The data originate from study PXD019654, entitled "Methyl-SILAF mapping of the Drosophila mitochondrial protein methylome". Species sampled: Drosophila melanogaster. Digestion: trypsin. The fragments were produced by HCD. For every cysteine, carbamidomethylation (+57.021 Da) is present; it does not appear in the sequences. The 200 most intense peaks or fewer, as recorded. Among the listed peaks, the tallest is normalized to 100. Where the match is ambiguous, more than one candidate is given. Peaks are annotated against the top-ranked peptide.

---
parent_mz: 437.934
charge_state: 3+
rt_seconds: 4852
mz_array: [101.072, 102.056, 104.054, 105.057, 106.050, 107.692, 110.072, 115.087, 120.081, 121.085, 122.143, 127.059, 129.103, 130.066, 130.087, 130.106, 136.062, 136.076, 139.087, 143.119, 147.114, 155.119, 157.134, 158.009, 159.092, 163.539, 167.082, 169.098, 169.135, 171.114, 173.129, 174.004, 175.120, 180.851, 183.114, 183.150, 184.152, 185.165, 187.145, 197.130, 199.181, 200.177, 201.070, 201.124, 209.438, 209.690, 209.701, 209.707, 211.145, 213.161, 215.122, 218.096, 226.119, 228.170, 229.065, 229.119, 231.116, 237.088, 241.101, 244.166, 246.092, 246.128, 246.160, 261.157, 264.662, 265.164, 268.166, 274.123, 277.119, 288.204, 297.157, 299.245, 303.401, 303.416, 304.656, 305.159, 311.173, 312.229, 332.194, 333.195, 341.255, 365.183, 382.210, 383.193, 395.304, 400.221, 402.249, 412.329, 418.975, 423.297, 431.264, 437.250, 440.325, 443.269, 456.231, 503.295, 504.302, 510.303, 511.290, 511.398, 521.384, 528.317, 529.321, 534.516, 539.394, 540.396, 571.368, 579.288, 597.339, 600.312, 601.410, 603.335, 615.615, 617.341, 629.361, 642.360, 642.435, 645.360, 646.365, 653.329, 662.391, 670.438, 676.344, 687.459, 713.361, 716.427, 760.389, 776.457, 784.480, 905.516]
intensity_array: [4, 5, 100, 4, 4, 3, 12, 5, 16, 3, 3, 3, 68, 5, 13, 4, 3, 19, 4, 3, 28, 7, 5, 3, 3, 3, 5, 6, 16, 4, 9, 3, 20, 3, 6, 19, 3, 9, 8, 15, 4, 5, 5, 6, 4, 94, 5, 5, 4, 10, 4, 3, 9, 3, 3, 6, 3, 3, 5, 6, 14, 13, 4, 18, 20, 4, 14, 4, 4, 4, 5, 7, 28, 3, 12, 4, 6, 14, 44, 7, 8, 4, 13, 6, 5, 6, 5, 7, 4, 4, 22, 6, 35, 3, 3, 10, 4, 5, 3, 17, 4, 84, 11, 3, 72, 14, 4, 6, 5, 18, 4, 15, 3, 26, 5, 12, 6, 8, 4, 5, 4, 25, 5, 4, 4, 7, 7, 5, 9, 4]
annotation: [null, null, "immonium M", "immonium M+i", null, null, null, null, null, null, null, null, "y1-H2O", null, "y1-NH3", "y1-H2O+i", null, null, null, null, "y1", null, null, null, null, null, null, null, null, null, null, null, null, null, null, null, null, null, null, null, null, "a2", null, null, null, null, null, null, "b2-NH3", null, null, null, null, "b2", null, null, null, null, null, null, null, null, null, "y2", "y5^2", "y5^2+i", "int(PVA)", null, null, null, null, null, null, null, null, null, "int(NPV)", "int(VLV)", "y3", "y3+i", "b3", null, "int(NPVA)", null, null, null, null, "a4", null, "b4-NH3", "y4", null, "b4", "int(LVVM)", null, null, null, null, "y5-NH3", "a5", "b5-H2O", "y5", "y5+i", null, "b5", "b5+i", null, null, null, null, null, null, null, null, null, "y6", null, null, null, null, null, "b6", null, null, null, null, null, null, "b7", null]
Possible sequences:
  KVLVVMNPVANK | 99%
PTMs: none
Elemental formula: C59H106N16O15S
Intensity explained: 49%
Bonds covered: 10 of 11
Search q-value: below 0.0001
Measured neutral mass: 1310.780 Da